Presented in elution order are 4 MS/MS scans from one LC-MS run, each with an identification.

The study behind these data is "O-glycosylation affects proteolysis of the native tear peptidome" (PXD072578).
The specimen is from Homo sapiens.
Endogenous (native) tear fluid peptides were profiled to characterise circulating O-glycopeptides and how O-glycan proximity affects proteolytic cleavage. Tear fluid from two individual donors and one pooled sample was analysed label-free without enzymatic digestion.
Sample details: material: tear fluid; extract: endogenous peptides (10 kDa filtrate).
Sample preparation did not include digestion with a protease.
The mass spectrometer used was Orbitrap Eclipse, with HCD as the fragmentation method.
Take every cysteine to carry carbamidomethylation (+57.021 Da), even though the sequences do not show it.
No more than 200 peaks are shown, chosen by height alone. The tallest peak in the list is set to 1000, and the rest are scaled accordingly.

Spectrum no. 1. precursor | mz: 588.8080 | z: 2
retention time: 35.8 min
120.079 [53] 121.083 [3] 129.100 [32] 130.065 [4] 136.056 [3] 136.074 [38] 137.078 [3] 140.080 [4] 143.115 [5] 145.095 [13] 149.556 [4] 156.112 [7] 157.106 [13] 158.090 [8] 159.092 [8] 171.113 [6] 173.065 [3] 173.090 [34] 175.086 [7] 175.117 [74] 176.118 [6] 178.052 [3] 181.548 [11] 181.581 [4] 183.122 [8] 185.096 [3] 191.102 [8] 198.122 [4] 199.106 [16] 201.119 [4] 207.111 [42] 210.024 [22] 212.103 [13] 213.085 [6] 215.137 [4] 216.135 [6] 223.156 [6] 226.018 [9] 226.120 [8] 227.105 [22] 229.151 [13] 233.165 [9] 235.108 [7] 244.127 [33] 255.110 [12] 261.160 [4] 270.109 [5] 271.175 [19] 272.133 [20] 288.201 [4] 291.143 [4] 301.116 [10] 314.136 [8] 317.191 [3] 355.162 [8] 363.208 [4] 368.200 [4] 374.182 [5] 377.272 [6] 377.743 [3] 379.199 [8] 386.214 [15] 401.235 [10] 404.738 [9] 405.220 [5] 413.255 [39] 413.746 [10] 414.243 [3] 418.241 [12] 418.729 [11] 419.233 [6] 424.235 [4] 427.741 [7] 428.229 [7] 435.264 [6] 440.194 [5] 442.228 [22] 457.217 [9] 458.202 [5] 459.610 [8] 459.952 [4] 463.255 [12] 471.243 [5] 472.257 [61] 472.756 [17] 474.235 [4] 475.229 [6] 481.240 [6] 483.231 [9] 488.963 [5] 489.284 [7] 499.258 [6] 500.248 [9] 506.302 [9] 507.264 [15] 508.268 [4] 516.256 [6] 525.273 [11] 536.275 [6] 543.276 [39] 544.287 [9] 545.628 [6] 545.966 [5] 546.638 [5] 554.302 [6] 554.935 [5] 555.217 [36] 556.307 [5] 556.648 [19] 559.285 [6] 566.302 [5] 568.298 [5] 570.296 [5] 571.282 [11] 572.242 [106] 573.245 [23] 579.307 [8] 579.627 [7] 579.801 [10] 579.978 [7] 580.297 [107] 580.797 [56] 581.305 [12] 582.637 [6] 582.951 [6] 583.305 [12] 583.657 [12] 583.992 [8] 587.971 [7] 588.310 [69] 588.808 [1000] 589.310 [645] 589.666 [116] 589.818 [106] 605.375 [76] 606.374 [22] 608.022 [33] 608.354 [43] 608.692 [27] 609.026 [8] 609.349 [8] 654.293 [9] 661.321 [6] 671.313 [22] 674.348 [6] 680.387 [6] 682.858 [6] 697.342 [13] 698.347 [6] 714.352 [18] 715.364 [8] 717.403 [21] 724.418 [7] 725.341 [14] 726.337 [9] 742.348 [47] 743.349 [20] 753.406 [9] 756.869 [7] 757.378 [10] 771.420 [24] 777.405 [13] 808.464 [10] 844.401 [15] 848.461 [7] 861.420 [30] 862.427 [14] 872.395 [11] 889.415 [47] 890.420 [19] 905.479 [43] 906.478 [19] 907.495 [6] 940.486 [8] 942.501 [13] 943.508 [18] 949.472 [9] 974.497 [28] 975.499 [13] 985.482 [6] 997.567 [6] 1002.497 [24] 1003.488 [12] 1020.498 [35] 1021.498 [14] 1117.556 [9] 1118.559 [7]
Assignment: RDGAGDVAFIR
Match probability: 0.99
Lower-ranked matches: -
Ion assignments:
120.08 F immonium
121.08 F immonium M+1
157.11 y1-18
158.09 y1-17
171.11 internal VA
175.12 y1
176.12 y1 M+1
233.17 internal FI-28
255.11 b2-17
261.16 internal FI
271.18 y2-17
272.13 b2
288.20 y2
418.24 y3-17
435.26 y3
440.19 b5-17
457.22 b5
489.28 y4-17
506.30 y4
555.22 b6-17
572.24 b6
573.25 b6 M+1
579.80 p-18^2
580.30 p-17^2
580.80 p-17^2 M+1
588.81 p^2
589.31 p^2 M+1
605.38 y5
606.37 y5 M+1
654.29 b7-17
671.31 b7
714.35 a8
742.35 b8
743.35 b8 M+1
848.46 y8
861.42 a9
862.43 a9 M+1
872.40 b9-17
889.42 b9
890.42 b9 M+1
905.48 y9
906.48 y9 M+1
974.50 a10
975.50 a10 M+1
985.48 b10-17
1002.50 b10
1003.49 y10-17
1020.50 y10
1021.50 y10 M+1

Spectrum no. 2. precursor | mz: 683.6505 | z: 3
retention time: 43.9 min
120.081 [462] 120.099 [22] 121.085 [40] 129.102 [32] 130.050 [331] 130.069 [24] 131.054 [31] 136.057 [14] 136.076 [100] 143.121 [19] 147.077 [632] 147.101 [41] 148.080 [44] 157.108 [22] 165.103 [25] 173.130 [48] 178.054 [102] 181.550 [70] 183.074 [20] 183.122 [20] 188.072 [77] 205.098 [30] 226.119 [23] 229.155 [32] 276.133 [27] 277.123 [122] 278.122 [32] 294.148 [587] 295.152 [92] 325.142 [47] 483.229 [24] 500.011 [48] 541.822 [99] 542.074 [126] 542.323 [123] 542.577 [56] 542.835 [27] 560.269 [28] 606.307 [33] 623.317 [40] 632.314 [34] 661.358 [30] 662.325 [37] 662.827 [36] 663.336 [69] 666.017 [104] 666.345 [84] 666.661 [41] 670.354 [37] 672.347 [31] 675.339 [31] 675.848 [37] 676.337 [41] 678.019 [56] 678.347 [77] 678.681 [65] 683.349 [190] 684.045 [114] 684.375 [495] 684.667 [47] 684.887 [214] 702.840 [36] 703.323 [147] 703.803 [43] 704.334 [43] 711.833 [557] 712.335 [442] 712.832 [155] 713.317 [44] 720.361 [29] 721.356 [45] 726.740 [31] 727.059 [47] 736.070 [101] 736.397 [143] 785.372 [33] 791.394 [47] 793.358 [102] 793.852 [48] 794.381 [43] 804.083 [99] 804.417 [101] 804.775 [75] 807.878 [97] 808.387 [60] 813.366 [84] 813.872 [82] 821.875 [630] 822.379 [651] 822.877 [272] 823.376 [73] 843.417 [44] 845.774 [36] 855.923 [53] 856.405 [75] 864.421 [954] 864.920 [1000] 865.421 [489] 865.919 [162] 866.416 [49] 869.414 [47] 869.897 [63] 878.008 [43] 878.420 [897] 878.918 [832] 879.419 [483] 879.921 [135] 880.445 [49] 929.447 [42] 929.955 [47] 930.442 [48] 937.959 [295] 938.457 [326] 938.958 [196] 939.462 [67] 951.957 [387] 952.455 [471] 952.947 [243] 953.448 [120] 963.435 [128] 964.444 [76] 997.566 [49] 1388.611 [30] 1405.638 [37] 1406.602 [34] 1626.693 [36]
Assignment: RATNYNAGDRSTDYGIFQ
Match probability: 0.99
Lower-ranked matches: -
Ion assignments:
120.08 F immonium
121.09 F immonium M+1
130.05 y1-17
131.05 y1-17 M+1
136.08 Y immonium
147.08 y1
148.08 y1 M+1
165.10 b3^2
277.12 y2-17
294.15 y2
295.15 y2 M+1
560.27 b10^2
606.31 b5
703.32 b6-17
711.83 b13^2
712.34 b13^2 M+1
712.83 b13^2 M+2
713.32 y13-18^2
720.36 b6
791.39 b7
793.36 b14^2
813.37 b15-17^2
813.87 b15-17^2 M+1
821.88 b15^2
822.38 b15^2 M+1
822.88 b15^2 M+2
823.38 b15^2 M+3
869.41 b16-18^2
869.90 b16-17^2
878.42 b16^2
878.92 b16^2 M+1
879.42 b16^2 M+2
879.92 b16^2 M+3
930.44 y8
951.96 b17^2
952.46 b17^2 M+1
963.44 b9
964.44 b9 M+1
1405.64 b13-17

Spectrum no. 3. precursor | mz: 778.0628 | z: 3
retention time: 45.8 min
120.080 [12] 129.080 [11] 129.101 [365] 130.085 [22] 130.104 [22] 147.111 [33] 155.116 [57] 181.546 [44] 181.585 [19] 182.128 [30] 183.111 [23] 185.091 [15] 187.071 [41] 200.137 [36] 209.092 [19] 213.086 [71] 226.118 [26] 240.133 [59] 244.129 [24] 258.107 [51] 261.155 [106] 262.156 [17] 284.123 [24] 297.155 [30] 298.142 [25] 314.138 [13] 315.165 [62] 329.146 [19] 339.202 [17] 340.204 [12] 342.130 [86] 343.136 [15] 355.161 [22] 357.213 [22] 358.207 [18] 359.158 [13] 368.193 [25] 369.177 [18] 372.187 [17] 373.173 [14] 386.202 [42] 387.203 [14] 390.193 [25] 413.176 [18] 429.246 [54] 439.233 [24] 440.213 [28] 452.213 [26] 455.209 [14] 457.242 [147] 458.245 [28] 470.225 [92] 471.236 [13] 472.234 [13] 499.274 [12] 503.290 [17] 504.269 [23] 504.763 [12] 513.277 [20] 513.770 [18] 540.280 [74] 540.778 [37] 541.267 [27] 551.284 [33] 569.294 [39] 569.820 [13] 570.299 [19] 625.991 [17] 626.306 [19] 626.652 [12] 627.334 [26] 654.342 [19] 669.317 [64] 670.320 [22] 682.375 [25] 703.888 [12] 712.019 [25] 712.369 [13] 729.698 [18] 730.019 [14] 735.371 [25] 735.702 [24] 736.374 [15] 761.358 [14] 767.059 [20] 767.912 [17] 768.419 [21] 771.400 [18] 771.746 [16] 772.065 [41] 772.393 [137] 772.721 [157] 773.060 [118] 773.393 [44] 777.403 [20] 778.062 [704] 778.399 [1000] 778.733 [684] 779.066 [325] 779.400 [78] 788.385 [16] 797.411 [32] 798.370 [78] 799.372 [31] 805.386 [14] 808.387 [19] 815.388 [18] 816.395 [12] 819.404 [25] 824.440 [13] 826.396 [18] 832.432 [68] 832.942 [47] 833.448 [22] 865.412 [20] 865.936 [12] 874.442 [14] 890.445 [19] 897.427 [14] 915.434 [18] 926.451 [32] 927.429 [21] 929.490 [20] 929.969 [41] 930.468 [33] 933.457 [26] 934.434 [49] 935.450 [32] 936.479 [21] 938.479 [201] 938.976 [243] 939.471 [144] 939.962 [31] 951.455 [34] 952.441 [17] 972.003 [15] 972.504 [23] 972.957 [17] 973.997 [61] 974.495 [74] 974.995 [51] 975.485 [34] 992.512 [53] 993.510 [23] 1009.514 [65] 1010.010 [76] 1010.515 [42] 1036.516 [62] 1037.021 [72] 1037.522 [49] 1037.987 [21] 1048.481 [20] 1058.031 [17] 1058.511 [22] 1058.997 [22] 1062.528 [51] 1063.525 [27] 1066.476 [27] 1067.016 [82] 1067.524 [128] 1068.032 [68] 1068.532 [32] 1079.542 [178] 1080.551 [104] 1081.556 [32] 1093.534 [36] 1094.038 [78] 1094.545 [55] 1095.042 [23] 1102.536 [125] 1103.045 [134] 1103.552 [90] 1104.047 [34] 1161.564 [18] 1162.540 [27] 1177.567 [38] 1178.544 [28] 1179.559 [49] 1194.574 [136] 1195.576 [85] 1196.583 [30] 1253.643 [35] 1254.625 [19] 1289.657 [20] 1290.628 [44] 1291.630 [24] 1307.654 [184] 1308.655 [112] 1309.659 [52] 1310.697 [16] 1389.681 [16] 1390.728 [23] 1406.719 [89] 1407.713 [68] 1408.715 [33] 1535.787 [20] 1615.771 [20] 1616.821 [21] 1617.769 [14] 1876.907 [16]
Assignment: KADAAPDEKVLDSGFREIENK
Match probability: 0.99
Lower-ranked matches: -
Ion assignments:
120.08 F immonium
129.10 y1-18
130.09 y1-17
130.10 y1-18 M+1
147.11 y1
182.13 b2-18
183.11 b2-17
185.09 b4-17^2
187.07 internal AD
200.14 b2
213.09 internal PD
240.13 internal AAP
244.13 y2-17
258.11 internal ADA
261.16 y2
262.16 y2 M+1
284.12 internal APD
297.16 b3-18
298.14 b3-17
315.17 b3
329.15 internal ADAA
339.20 internal EKV-18
342.13 internal PDE
343.14 internal PDE M+1
355.16 internal DAAP
357.21 internal EKV
358.21 a4
368.19 b4-18
369.18 b4-17
372.19 y3-18
373.17 y3-17
386.20 b4
387.20 b4 M+1
390.19 y3
429.25 a5
439.23 b5-18
440.21 b5-17
455.21 b9-17^2
457.24 b5
458.25 b5 M+1
470.23 internal PDEK
503.29 y4
504.27 b10-18^2
540.28 y9^2
540.78 y9^2 M+1
569.29 internal PDEKV
570.30 internal PDEKV M+1
627.33 b12^2
654.34 y11^2
669.32 b7
670.32 b7 M+1
682.38 internal PDEKVL
767.91 y13^2
768.42 y13^2 M+1
771.40 y6-17
772.07 p-18^3
772.39 p-17^3
772.72 p-17^3 M+1
773.06 p-17^3 M+2
773.39 p-17^3 M+3
778.06 p^3
778.40 p^3 M+1
778.73 p^3 M+2
779.07 p^3 M+3
798.37 b8
799.37 b8 M+1
832.43 y14^2
915.43 b17^2
926.45 b9
929.97 y16-17^2
930.47 y16-17^2 M+1
938.48 y16^2
938.98 y16^2 M+1
939.47 y16^2 M+2
972.00 b18^2
972.50 b18^2 M+1
974.00 y17^2
974.50 y17^2 M+1
975.00 y17^2 M+2
975.49 y8-17
992.51 y8
993.51 y8 M+1
1009.51 y18^2
1010.01 y18^2 M+1
1010.52 y18^2 M+2
1036.52 b19^2
1037.02 b19^2 M+1
1037.52 b19^2 M+2
1058.03 y19-18^2
1058.51 y19-17^2
1062.53 y9-17
1063.53 y9-17 M+1
1067.02 y19^2
1067.52 y19^2 M+1
1068.03 y19^2 M+2
1068.53 y19^2 M+3
1079.54 y9
1080.55 y9 M+1
1081.56 y9 M+2
1093.53 b20^2
1094.04 y20-17^2
1094.55 y20-17^2 M+1
1095.04 y20-17^2 M+2
1102.54 y20^2
1103.05 y20^2 M+1
1103.55 y20^2 M+2
1104.05 y20^2 M+3
1177.57 y10-17
1194.57 y10
1195.58 y10 M+1
1196.58 y10 M+2
1253.64 b12
1289.66 y11-18
1290.63 y11-17
1291.63 y11-17 M+1
1307.65 y11
1308.66 y11 M+1
1309.66 y11 M+2
1389.68 y12-17
1406.72 y12
1407.71 y12 M+1
1408.72 y12 M+2

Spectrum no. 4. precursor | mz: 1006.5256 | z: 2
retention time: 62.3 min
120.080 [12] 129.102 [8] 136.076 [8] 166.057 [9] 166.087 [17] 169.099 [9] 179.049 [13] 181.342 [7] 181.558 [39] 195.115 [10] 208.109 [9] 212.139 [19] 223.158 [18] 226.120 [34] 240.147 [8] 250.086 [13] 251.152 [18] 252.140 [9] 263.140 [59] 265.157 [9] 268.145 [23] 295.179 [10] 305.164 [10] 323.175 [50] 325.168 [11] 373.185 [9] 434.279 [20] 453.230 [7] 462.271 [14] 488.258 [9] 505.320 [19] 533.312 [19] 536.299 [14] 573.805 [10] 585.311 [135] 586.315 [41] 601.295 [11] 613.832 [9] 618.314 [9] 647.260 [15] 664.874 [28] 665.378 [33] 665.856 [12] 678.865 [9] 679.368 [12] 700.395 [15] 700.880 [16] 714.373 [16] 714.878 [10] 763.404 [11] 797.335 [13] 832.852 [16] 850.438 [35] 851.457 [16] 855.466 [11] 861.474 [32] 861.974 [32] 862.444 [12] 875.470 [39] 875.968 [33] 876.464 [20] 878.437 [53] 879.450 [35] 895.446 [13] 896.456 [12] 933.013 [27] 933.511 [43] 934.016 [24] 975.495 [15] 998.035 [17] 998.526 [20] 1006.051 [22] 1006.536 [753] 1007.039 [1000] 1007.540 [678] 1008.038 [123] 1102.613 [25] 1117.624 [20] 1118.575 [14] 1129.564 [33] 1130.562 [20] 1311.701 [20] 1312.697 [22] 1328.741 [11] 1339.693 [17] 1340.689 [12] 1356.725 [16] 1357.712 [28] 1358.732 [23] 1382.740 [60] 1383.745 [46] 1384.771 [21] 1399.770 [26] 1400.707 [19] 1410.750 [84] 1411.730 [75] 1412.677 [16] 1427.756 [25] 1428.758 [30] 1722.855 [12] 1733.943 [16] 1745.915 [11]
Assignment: [-17.0265]-QRGPRGPYPPGPLAPPQPF
Match probability: 0.90
Lower-ranked matches: -
Ion assignments:
120.08 F immonium
136.08 Y immonium
166.09 y1
240.15 a2
263.14 y2
268.15 b2
323.18 internal PPQ
325.17 b3
462.27 internal PPGPL
488.26 y4
533.31 internal PPGPLA
573.81 b11^2
585.31 y5
586.32 y5 M+1
618.31 b6-17
678.87 b13^2
679.37 b13^2 M+1
714.37 b14^2
714.88 b14^2 M+1
875.47 b17^2
875.97 b17^2 M+1
876.46 b17^2 M+2
878.44 b8-17
895.45 b8
896.46 b8 M+1
975.50 b9-17
998.04 p-17^2
1006.54 p^2
1007.04 p^2 M+1
1007.54 p^2 M+2
1008.04 p^2 M+3
1117.62 y11
1129.56 b11-17
1130.56 b11-17 M+1
1339.69 b13-17
1340.69 b13-17 M+1
1356.73 b13
1399.77 a14
1410.75 b14-17
1427.76 b14
1428.76 b14 M+1